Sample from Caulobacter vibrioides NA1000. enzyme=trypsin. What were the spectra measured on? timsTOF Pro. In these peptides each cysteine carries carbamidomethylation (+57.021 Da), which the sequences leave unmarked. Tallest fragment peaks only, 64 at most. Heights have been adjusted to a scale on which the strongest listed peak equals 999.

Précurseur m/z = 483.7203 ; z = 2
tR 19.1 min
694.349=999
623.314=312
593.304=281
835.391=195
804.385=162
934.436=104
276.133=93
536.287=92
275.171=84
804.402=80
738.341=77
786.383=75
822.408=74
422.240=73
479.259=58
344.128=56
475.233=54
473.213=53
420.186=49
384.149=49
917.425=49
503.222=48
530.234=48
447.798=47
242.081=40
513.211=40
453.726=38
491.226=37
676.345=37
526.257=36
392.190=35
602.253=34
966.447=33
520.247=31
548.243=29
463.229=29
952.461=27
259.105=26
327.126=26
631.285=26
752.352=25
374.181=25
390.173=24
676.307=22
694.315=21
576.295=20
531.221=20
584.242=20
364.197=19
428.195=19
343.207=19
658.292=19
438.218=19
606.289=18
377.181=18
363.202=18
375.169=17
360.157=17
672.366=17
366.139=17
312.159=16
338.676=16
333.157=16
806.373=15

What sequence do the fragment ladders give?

The precursor appears at m/z 483.7203 with charge 2+; its neutral mass is 965.426 Da.

The y-ion series, read from the C-terminus, with a start of 19.018 (water plus a proton):
y(n) 363.202: +344.184 = a gap (residues unknown)
y(n) 526.257: +163.055 = Y
y(n) 623.314: +97.057 = P
y(n) 738.341: +115.027 = D
y(n) 835.391: +97.050 = P
Last y ion to whole peptide (MH+): 131.04 = M

Together the steps give MPDPY[gap 344.184], with each open stretch written as its mass.

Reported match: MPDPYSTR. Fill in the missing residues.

- STR: calculated 344.181, observed 344.184
Total: 965.428 Da calculated, 965.426 Da from the precursor.

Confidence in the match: near certain
Peak annotations:
y5 623.314
y7 835.391
y6 738.341
b3 344.128
y4 526.257
y5-17 606.289
y3 363.202
y5(2+) 312.159